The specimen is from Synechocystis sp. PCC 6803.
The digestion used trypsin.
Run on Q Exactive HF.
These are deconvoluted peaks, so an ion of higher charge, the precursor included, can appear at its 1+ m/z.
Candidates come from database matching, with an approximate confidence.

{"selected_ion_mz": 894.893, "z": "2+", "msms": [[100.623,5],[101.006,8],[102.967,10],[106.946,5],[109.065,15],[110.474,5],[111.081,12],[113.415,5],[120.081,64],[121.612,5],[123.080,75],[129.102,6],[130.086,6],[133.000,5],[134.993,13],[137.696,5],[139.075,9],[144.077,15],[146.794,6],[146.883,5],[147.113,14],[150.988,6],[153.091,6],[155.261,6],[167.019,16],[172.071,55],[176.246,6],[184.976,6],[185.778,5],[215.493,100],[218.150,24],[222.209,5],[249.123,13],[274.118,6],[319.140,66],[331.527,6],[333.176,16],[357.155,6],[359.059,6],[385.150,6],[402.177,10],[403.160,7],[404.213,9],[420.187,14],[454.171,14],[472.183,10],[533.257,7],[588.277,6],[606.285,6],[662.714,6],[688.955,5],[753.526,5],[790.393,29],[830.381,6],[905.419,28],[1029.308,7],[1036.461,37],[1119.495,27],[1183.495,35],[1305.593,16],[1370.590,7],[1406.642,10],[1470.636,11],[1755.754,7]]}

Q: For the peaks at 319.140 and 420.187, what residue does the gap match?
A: A residue mass of 101.048, that of threonine (T), matches the observed gap of 101.047.

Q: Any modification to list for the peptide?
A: Yes. Modification list: oxidation on M7.

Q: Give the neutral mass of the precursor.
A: 1787.771 Da, found by subtracting 1.00728 from the m/z and multiplying the difference by 2.

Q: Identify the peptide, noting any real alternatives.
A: NGFTSVM(ox)MDGSLEADAK, confident

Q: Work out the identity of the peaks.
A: 120.081 imm F; 129.102 y1-H2O; 130.086 y1-NH3; 144.077 a2; 147.113 y1; 172.071 b2; 218.150 y2; 249.123 FT internal; 319.140 b3; 333.176 y3; 402.177 b4-H2O; 403.160 b4-NH3; 404.213 y4; 420.187 b4; 533.257 y5; 588.277 b6-H2O; 606.285 b6; 790.393 y8; 905.419 y9; 1036.461 y10; 1119.495 y11-CH4SO; 1183.495 y11; 1305.593 y13-CH4SO; 1406.642 y14-CH4SO; 1470.636 y14

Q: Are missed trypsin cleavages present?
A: No missed cleavages.